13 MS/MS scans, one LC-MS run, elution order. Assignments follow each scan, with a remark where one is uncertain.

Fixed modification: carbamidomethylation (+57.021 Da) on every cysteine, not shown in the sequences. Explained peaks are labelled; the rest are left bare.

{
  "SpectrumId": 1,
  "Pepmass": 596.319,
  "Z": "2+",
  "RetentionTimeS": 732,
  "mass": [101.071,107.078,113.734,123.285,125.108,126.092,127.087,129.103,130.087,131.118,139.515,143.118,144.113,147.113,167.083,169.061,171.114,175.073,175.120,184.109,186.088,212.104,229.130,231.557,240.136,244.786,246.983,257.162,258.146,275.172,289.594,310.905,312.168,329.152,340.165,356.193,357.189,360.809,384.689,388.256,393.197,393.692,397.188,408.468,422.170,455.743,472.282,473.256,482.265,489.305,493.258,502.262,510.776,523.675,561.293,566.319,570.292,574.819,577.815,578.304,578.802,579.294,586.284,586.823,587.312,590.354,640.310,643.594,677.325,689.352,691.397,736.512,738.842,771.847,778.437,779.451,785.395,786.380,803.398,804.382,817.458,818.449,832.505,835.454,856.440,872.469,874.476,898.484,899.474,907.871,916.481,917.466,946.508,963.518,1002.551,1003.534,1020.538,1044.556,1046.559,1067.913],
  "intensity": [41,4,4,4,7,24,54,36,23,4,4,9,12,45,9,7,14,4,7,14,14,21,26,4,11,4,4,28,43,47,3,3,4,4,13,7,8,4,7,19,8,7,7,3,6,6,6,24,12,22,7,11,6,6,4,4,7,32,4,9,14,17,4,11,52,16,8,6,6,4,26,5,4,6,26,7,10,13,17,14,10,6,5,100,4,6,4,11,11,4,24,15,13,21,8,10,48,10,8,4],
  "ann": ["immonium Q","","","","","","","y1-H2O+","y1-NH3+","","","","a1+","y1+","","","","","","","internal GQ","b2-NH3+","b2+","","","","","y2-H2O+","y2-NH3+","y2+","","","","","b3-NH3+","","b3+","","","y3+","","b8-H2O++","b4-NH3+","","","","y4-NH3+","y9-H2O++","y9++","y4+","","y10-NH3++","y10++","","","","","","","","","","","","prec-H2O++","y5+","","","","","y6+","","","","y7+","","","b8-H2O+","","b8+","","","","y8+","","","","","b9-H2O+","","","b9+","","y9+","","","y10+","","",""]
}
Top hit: (+43.01)-KGQGSTTTLQK 0.99
Calculated monoisotopic mass: 1190.6255 Da | Neutral mass: 1190.623 Da

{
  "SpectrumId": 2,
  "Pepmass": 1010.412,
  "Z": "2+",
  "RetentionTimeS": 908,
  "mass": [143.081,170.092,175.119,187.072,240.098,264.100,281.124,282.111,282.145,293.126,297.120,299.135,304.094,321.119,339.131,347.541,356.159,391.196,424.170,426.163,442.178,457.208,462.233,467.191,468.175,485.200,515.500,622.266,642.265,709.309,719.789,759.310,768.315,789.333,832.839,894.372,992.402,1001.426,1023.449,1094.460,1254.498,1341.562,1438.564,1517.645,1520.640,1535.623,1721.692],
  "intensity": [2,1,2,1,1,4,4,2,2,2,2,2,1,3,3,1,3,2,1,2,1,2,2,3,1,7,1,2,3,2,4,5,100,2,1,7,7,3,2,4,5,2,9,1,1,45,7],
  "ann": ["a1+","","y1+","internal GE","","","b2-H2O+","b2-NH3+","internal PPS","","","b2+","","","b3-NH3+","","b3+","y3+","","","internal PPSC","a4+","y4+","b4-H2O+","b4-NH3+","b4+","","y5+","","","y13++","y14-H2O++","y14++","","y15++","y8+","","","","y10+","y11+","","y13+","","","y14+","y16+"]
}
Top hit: (+42.01)-QQGEPPSCAEGQSCASER 0.99
Calculated monoisotopic mass: 2018.8058 Da | Neutral mass: 2018.809 Da

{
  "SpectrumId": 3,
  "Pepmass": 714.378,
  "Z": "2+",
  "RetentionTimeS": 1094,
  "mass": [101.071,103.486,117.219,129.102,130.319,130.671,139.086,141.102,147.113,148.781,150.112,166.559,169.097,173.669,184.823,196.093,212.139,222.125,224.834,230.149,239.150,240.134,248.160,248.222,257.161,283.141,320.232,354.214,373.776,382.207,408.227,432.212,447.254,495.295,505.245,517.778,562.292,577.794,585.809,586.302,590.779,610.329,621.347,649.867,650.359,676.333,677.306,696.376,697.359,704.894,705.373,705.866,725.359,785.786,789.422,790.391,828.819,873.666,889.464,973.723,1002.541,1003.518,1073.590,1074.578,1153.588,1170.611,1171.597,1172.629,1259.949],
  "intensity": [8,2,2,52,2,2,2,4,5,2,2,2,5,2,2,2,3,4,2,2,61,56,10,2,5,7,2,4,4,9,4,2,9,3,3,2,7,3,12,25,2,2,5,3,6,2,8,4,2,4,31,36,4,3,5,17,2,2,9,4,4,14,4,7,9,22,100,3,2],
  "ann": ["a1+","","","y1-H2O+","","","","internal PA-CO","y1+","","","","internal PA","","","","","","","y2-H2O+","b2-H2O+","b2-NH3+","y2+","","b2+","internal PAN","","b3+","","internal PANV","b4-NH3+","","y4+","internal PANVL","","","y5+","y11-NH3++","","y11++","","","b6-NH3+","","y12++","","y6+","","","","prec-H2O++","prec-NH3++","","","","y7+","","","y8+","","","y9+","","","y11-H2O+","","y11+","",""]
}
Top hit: QKPANVLN(+0.98)DAQTK 0.98
Calculated monoisotopic mass: 1426.7416 Da | Neutral mass: 1426.741 Da

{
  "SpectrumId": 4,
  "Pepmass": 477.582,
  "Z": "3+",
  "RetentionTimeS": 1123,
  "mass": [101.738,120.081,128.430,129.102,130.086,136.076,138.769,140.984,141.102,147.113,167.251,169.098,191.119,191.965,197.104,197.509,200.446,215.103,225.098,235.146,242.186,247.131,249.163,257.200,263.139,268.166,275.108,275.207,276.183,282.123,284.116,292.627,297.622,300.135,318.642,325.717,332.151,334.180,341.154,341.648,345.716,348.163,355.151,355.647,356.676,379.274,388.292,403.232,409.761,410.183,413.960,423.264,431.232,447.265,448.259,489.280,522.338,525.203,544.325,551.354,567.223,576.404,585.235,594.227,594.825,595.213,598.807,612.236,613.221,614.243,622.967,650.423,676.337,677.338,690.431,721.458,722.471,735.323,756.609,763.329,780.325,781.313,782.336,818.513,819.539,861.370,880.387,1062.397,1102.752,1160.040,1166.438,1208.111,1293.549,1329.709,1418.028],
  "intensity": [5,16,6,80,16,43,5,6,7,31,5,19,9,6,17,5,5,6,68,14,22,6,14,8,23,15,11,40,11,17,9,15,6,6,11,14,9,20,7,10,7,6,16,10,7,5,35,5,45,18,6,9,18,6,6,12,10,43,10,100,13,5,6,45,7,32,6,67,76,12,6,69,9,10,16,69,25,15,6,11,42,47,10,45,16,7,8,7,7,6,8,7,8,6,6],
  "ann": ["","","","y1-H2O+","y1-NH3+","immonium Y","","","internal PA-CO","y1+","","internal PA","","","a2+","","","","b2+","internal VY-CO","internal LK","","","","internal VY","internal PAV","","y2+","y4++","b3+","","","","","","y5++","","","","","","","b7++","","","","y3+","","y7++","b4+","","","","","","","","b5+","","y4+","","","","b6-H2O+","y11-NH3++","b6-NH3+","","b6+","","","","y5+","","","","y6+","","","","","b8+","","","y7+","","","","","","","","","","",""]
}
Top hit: SHGQDSPAVYLKK as its M+1 isotope 0.90
Calculated monoisotopic mass: 1428.7361 Da | Neutral mass: 1429.724 Da (M+1 peak)

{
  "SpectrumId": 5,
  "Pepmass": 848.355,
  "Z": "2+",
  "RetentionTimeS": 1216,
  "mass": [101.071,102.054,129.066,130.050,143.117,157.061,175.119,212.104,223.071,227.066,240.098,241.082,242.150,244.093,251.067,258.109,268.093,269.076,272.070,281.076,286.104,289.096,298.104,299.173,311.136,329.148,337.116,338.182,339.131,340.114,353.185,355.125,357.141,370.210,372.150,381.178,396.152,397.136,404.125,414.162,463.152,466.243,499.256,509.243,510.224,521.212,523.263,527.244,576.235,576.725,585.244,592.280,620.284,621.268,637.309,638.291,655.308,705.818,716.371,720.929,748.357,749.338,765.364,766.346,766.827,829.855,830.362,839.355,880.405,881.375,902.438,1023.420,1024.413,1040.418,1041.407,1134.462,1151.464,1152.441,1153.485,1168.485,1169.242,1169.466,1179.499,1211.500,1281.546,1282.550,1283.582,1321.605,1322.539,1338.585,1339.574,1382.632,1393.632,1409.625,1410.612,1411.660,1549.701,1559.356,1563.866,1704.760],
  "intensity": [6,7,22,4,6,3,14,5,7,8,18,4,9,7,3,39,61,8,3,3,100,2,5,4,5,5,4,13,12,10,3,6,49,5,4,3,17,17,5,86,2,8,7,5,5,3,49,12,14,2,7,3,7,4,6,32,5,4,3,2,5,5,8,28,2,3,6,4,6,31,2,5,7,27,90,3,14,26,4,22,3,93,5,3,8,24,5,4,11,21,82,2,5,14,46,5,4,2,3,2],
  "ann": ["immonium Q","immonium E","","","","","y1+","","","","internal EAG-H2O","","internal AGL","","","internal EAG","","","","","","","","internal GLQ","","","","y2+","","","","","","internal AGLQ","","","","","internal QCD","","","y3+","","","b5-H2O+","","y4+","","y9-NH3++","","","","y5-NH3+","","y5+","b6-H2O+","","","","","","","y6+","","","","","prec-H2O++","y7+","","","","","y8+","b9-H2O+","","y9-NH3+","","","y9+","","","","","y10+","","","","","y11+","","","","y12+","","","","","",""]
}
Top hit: (+43.01)-NEAGLQCDQNGQYR 0.99
Calculated monoisotopic mass: 1694.7067 Da | Neutral mass: 1694.695 Da

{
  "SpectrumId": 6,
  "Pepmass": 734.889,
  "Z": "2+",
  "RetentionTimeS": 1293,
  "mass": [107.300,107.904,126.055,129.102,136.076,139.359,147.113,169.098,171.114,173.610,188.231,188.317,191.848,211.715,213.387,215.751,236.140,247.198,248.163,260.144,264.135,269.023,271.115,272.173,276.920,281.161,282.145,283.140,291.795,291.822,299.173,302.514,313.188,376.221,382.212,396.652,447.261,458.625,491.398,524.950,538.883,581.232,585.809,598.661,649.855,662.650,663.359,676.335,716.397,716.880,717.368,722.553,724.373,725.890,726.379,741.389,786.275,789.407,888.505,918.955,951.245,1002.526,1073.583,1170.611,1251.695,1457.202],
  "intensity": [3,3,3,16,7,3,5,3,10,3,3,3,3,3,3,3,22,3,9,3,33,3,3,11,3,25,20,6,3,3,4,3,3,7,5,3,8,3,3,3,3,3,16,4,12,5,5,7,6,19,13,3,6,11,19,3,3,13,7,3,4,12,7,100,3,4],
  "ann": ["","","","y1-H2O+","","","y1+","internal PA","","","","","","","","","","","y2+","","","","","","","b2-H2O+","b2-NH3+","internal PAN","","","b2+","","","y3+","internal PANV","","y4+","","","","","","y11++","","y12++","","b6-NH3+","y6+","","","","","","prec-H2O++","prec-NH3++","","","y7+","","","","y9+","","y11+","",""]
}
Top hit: (+42.01)-QKPANVLNDAQTK 0.99
Calculated monoisotopic mass: 1467.7682 Da | Neutral mass: 1467.763 Da

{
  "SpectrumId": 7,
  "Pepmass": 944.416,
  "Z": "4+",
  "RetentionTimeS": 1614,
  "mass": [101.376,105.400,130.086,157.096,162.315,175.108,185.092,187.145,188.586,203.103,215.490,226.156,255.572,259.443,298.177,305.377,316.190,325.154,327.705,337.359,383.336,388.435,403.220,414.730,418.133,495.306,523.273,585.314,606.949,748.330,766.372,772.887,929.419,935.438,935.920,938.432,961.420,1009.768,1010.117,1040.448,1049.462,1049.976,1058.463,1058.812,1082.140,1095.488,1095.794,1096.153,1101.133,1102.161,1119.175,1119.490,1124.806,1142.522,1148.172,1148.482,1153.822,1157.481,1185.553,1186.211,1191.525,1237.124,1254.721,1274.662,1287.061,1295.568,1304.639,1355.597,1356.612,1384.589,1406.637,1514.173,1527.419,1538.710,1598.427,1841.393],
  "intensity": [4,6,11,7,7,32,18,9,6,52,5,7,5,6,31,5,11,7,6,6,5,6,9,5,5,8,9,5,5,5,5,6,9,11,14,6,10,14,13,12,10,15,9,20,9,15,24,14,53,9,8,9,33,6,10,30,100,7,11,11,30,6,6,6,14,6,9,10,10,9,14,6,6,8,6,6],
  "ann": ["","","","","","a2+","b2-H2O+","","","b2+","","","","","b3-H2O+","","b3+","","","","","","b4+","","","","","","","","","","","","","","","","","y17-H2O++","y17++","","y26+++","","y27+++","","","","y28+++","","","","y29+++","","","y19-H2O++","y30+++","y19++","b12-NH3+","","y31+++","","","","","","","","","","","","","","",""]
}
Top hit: TTISAGAFSQTHCVTDCQRNEAGLQCDQN(+0.98)GQYR 0.50; else TTISAGAFSQTHCVTDCQRN(+0.98)EAGLQCDQNGQYR 0.15; else TTISAGAFSQTHCVTDCQ(+0.98)RNEAGLQCDQNGQYR 0.05; else TTISAGAFSQTHCVTDCQRNEAGLQ(+0.98)CDQNGQYR 0.05
Neutral mass: 3773.635 Da

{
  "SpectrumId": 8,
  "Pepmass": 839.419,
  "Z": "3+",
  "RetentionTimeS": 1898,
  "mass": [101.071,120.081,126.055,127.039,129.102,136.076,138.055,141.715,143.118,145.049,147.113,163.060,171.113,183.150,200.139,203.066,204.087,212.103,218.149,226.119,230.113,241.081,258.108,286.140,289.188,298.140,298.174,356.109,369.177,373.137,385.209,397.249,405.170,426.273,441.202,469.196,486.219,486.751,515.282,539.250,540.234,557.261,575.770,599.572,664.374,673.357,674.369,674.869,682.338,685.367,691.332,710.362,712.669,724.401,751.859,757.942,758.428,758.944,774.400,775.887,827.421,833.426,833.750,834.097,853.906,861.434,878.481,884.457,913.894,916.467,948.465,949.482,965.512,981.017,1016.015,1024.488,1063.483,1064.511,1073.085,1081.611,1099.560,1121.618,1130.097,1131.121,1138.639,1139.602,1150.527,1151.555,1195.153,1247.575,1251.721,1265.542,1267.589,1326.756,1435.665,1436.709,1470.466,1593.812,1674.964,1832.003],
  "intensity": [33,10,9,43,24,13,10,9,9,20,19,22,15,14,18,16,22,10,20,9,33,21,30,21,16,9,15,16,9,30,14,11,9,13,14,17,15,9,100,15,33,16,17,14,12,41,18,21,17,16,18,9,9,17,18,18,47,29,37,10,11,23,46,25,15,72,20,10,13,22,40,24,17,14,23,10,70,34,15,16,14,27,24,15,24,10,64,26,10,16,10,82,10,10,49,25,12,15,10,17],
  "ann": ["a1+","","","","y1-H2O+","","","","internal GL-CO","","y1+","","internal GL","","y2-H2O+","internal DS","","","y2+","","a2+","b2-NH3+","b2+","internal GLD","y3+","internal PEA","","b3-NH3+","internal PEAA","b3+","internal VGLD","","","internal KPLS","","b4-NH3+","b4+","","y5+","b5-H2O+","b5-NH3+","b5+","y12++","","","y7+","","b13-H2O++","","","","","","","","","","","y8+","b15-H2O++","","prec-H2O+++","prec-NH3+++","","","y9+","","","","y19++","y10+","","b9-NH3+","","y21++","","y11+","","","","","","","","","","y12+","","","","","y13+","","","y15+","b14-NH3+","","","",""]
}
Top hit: QEDLAKPLSVGLDSN(+0.98)SSTGTPEAAK 0.99
Calculated monoisotopic mass: 2515.2290 Da | Neutral mass: 2515.235 Da

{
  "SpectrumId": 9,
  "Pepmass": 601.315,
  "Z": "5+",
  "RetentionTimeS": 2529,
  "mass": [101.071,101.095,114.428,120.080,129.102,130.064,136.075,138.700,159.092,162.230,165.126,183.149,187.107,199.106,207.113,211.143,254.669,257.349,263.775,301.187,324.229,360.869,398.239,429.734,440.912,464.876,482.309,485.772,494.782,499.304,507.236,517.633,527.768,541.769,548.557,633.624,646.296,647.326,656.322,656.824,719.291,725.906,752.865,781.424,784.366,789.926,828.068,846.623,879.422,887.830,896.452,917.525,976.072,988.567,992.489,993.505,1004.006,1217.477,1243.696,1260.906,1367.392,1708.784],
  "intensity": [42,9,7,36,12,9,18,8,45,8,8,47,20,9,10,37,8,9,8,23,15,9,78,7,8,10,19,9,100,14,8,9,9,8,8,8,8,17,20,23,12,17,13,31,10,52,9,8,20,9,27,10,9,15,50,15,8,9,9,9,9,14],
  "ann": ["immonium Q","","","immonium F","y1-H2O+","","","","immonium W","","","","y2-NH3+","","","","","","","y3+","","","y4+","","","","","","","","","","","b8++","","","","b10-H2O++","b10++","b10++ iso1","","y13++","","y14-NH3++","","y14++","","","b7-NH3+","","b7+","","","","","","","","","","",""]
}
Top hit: (+42.01)-ACQRPQLWQTIQTQGHFQLQLPPGK 0.90
Calculated monoisotopic mass: 3001.5345 Da | Neutral mass: 3001.539 Da

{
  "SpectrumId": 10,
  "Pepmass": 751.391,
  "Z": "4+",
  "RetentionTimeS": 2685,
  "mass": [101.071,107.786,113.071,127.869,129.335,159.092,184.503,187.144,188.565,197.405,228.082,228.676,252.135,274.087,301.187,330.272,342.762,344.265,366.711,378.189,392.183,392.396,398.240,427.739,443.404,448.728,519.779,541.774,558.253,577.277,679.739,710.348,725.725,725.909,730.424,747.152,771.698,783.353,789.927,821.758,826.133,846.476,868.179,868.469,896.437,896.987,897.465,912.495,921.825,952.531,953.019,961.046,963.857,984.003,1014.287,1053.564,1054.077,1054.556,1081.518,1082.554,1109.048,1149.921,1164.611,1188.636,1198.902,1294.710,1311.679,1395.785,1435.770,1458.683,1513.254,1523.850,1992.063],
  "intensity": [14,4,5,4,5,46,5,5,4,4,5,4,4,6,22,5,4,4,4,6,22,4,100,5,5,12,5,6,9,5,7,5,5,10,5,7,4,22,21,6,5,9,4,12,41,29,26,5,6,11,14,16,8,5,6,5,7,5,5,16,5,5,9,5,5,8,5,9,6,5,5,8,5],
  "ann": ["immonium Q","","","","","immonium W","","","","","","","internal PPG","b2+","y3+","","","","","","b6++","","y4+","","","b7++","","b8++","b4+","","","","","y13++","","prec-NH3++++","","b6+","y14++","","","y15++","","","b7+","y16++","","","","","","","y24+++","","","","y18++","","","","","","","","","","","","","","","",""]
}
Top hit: (+42.01)-ACQRPQLWQTIQTQGHFQLQLPPGK 0.90
Calculated monoisotopic mass: 3001.5345 Da | Neutral mass: 3001.535 Da

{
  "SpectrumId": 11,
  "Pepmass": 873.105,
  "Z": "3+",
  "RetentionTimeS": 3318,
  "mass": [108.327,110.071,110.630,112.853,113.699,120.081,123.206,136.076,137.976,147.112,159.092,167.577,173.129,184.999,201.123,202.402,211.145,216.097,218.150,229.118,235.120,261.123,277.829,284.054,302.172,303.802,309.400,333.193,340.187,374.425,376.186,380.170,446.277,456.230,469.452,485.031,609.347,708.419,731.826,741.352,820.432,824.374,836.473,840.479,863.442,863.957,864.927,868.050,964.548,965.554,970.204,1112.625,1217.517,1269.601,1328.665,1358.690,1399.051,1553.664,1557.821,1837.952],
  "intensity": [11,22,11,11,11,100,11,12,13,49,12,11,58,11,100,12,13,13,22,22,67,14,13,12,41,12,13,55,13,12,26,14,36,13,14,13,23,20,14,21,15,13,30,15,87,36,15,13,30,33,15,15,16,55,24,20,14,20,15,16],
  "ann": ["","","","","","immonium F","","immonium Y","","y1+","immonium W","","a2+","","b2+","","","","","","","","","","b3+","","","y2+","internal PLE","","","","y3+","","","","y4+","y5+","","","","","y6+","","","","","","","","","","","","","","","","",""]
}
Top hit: SLTPLEGTQDTFTNFQQVYLWK as its M+1 isotope 0.85
Calculated monoisotopic mass: 2615.2908 Da | Neutral mass: 2616.293 Da (M+1 peak)

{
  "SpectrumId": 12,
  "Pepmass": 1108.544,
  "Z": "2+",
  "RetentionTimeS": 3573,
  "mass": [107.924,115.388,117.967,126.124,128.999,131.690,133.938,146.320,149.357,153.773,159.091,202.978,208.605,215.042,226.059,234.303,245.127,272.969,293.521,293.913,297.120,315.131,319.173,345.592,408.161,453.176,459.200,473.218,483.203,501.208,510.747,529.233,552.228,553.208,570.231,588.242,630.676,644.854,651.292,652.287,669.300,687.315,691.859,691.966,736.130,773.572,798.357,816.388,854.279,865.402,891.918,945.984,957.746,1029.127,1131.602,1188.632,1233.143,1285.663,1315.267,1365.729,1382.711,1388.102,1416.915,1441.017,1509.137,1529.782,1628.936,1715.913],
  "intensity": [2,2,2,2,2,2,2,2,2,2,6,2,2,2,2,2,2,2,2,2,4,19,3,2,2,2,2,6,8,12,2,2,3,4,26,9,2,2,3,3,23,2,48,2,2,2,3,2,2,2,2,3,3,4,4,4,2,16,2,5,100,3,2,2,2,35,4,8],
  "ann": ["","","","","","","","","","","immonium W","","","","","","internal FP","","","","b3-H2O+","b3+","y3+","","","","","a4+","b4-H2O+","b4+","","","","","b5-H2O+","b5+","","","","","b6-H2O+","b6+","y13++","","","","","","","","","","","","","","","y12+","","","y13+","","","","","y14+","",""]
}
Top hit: (+42.01)-QGSWSVFPPGPLICSLESGR 0.90
Calculated monoisotopic mass: 2215.0732 Da | Neutral mass: 2215.073 Da

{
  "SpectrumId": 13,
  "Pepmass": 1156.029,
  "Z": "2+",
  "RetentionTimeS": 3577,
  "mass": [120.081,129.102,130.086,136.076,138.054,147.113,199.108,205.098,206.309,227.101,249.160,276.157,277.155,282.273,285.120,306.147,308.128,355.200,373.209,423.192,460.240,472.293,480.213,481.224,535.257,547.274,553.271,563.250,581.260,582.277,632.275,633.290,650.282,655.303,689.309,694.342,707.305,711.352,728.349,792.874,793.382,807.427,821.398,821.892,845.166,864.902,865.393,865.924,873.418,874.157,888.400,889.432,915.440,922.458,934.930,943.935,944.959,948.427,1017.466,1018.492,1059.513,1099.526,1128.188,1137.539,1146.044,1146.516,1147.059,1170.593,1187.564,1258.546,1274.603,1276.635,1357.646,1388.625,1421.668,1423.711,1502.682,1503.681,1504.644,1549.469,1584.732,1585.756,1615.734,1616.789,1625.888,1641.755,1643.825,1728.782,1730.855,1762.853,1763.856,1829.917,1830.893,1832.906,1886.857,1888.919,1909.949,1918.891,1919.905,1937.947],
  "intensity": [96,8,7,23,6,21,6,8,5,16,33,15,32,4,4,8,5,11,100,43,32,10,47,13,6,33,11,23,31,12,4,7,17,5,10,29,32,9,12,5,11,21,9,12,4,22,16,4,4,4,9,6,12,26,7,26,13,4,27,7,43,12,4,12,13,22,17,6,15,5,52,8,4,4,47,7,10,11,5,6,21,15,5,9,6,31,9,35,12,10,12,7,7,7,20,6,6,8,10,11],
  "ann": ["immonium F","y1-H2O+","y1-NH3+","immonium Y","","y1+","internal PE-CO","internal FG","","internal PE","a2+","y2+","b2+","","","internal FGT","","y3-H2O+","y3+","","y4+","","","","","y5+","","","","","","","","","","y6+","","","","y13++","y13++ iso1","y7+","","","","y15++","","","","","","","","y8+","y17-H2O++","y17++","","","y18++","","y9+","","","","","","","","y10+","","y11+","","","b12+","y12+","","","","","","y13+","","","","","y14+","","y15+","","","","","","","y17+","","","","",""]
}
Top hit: LYFGTSGYFSQHDLFSSPEK as its M+1 isotope 0.90
Calculated monoisotopic mass: 2309.0641 Da | Neutral mass: 2310.043 Da (M+1 peak)

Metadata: Sample source (organism): Homo sapiens. The proteins underwent trypsin digestion. MS/MS fragmentation: HCD.